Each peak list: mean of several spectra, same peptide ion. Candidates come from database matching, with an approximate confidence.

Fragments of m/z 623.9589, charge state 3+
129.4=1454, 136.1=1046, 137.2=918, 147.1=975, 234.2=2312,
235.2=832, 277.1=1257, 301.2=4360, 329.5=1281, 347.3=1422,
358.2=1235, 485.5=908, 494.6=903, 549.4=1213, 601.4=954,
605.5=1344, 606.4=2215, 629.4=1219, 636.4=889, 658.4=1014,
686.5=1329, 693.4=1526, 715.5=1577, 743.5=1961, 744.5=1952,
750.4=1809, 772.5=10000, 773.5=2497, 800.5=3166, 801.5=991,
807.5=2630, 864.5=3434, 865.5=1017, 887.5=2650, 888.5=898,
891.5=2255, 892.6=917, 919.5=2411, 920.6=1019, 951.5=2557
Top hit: RATASGGGGGFSGGGGSNM(+15.99)LR
ID confidence: near certain, 99%
Molecular formula: C73H120N28O28S; Share of listed intensity explained: 56%; Cleavages seen: 11 of 20; Stretches of unproven order: R1-G7, N18-R21
Matched peaks:
b_10 772.5
a_3 301.2
y_9 864.5
y_8 807.5
y_10 951.5
b_10 13C 773.5
b_11 919.5
y_7 750.4
b_9 715.5
y_6 693.4
y_6(2+) 347.3
b_9(2+) 358.2
y_4 549.4
b_11 13C 920.6
y_9 13C 865.5
b_8 658.4
b_7 601.4
y_5 636.4

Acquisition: The sample was prepared from Zea mays. The experiment used HCD for fragmentation. Expect fragment mass errors of up to 0.5 m/z.